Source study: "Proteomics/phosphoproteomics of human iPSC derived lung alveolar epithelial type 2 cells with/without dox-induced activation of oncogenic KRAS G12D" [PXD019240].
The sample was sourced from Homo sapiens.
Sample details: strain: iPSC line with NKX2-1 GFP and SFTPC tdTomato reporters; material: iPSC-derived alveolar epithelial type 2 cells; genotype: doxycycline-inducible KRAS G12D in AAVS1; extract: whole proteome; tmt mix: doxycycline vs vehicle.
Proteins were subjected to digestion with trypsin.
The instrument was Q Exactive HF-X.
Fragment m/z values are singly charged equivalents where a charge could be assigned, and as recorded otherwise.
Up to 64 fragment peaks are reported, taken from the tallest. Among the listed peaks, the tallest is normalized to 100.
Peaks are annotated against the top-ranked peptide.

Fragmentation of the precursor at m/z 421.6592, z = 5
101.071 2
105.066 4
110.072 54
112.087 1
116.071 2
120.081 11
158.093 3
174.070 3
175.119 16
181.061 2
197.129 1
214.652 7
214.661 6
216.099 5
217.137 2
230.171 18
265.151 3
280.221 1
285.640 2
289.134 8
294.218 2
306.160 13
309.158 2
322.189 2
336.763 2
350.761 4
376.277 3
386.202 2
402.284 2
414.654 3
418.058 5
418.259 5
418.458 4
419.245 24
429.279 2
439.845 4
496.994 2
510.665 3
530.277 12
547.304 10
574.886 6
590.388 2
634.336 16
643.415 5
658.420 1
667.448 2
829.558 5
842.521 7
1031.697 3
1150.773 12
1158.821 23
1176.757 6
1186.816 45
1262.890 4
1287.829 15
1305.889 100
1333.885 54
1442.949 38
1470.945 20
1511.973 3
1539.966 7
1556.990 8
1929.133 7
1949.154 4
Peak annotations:
y1	175.119
y2	306.160
y3	419.245
y4	547.304
y5	634.336
y6 2+	386.202
b1 2+	294.218
b2 2+	350.761
b3	829.558
b4	1186.816
b5	1333.885
b5 2+	667.448
b6	1470.945
y1-NH3	158.093
y2-NH3	289.134
y4-NH3	530.277
y5-NH3 2+	309.158
b7-H2O	1539.966
a4	1158.821
a5	1305.889
a6	1442.949
p-H2O 5+	418.058
p-NH3 5+	418.259
internal SQ	216.099
imm Q	101.071
imm H	110.072
imm R-NH3	112.087
imm F	120.081
cleaved tag	230.171
p-NH3 5+ isotope	418.458
Possible peptides:
1. (tmt)-K(tmt)IEK(tmt)FHSQLMR (99%)
Modifications: a TMT 6/10/11-plex tag on the N-terminus, a TMT 6/10/11-plex tag on K1 and a TMT 6/10/11-plex tag on K4; Elemental formula: C87[13C]12H165N22[15N]3O22S; Precursor error: +0.0 ppm; Share of listed intensity explained: 79%; Bond coverage: 10 of 10; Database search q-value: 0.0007; From protein: Signal recognition particle 9 kDa protein (SRP9, P49458); Organism: Homo sapiens; Order taken from the database: none